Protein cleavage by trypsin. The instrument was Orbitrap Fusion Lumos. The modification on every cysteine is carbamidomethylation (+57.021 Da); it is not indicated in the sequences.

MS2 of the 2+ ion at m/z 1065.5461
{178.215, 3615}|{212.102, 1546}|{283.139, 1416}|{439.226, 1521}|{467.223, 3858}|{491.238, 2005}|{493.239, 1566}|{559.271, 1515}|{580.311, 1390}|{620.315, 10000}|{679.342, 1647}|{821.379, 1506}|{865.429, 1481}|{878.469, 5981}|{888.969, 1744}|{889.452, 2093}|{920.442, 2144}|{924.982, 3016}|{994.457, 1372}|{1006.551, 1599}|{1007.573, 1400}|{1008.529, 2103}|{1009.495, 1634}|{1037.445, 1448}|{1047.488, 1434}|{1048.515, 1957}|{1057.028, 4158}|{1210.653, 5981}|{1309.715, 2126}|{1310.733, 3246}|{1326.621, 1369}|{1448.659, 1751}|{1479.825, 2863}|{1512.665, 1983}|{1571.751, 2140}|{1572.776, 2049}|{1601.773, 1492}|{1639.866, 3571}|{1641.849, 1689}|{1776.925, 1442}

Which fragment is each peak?
- 878.47: y8
- 1006.55: y9
- 1210.65: y11
- 1309.72: y12
- 1479.83: y14
- 1639.87: y15
- 1776.93: y16
- 888.97: y16(2+)
- 1008.53: y19(2+)
- 212.10: b2
- 283.14: b3
- 491.24: b5
- 821.38: b8
- 920.44: b9
- 1057.03: parent-NH3(2+)

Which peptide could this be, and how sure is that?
{"NPAAHCGLVGFKPSYGLVSR": 0.99}
Probably mixed in: SELHIENLNM[Oxidation]EADPGQYR (2+, m/z 1066.49): b4 467.22, b5 580.31, y5 620.32, b13 1512.67